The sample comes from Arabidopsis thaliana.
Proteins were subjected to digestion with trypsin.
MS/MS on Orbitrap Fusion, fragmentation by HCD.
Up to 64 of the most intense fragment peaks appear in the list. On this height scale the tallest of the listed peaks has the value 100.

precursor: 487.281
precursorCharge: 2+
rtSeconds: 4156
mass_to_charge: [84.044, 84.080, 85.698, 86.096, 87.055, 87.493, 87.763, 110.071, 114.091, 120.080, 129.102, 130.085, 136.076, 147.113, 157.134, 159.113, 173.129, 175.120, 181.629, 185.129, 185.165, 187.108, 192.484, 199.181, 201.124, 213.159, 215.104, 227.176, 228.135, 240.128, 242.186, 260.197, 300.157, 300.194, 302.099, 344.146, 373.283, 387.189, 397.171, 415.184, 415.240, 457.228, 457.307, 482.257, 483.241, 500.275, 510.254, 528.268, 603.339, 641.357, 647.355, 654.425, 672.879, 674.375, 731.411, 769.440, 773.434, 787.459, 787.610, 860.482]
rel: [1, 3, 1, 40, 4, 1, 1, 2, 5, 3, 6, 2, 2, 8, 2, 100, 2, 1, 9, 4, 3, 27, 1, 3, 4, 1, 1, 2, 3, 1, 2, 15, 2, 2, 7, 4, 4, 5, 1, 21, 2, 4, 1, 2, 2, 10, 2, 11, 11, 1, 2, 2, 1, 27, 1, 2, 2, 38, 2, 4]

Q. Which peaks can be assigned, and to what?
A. 147.113 [y1 +K], 260.197 [y2 +L], 373.283 [y3 +I], 603.339 [y5 +DD], 674.375 [y6 +A], 787.459 [y7 +L], 187.108 [b2 +SV], 300.194 [b3 +L], 129.102 [y1-H2O], 130.085 [y1-NH3], 242.186 [y2-H2O], 769.440 [y7-H2O], 159.113 [a2], 157.134 [internal LA-CO], 185.129 [internal LA], 185.165 [internal VL-CO], 199.181 [internal IL-CO], 213.159 [internal VL], 227.176 [internal IL], 300.157 [internal LAD], 302.099 [internal ADD], 344.146 [internal DDI], 415.184 [internal LADD], 457.228 [internal DDIL], 84.080 [immonium K-NH3], 86.096 [immonium L/I]

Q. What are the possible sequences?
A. SVLADDILK
Match confidence: almost certain, 99%
Competing matches: none found

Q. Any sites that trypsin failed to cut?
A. Count: 0.

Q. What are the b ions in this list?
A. b2 and b3.

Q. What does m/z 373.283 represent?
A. Peak at m/z 373.283, assigned y3: the last 3 residues (ILK), charge 1+.

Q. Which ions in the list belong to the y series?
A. y1, y2, y3, y5, y6 and y7.